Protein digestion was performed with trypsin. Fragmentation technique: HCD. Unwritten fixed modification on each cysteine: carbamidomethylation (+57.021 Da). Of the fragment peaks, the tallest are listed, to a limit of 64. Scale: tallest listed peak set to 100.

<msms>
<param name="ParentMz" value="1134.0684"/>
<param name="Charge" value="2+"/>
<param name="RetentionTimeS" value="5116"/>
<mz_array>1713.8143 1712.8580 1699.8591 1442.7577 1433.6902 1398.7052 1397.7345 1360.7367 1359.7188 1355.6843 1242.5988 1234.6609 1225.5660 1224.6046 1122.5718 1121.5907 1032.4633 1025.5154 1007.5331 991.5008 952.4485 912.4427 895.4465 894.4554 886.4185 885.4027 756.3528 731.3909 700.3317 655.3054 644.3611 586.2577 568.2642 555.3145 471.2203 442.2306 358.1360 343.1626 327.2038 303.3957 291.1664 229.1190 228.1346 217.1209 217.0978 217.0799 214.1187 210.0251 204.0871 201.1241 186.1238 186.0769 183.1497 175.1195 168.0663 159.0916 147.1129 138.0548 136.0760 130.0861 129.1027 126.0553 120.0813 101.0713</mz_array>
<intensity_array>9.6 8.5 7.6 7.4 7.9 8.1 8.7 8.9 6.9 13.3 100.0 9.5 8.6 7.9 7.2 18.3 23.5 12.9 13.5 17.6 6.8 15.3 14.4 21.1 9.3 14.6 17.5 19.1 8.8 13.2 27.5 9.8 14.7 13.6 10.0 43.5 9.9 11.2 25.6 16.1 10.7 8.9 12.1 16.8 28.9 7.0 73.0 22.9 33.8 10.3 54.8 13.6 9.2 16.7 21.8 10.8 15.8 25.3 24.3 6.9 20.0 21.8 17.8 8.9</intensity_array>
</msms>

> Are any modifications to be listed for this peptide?
No modifications to list.

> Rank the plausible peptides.
NVIDINDQIPIFETSNYGSK
Chance of being right: 0.99

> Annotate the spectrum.
101.07 -> immonium Q | 120.08 -> immonium F | 129.10 -> y1-H2O | 130.09 -> y1-NH3 | 136.08 -> immonium Y | 147.11 -> y1 | 186.12 -> a2 | 201.12 -> int. ID-CO | 214.12 -> b2 | 217.12 -> y2-NH3 | 228.13 -> int. IN | 229.12 -> int. ID | 291.17 -> y3 | 327.20 -> b3 | 343.16 -> int. DIN | 358.14 -> int. NDQ | 442.23 -> b4 | 471.22 -> int. INDQ | 555.31 -> b5 | 655.31 -> y6 | 756.35 -> y7 | 885.40 -> y8 | 912.44 -> b8 | 1032.46 -> y9 | 1122.57 -> b10 | 1225.57 -> y11-NH3 | 1242.60 -> y11 | 1355.68 -> y12 | 1699.86 -> b15

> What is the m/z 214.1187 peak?
m/z 214.1187 represents b2, namely the first 2 residues (NV), charge 1+.

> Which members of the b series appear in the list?
b2, b3, b4, b5, b8, b10 and b15.

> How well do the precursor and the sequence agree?
The theoretical m/z is 1134.0631, which gives an error of +4.6 ppm.